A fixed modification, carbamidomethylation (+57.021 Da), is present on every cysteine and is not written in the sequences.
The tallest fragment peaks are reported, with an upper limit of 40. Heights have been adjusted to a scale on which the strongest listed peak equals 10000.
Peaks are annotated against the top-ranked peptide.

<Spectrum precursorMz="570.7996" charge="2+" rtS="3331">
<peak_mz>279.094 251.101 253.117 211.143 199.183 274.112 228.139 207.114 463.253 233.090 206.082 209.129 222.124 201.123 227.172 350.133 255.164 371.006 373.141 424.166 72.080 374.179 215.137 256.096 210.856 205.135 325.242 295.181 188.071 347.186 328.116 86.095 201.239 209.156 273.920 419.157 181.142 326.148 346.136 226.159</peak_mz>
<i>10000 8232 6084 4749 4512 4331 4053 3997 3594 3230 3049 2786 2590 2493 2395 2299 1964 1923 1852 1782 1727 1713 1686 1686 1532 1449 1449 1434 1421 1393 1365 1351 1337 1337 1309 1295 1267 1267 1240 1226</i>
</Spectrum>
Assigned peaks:
| m/z | ion |
|---|---|
| 86.095 | immonium L/I |
| 251.101 | a2 |
| 253.117 | y2 |
| 279.094 | b2 |
| 350.133 | b3 |
| 419.157 | b4-H2O |
| 463.253 | y4 |
Proposed peptide: YDASLKPLSF
Assignment confidence: possible

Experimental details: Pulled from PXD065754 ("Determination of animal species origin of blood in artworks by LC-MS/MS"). Experimental condition: extract: tryptic peptide digest. enzyme=trypsin. The instrument used was timsTOF HT.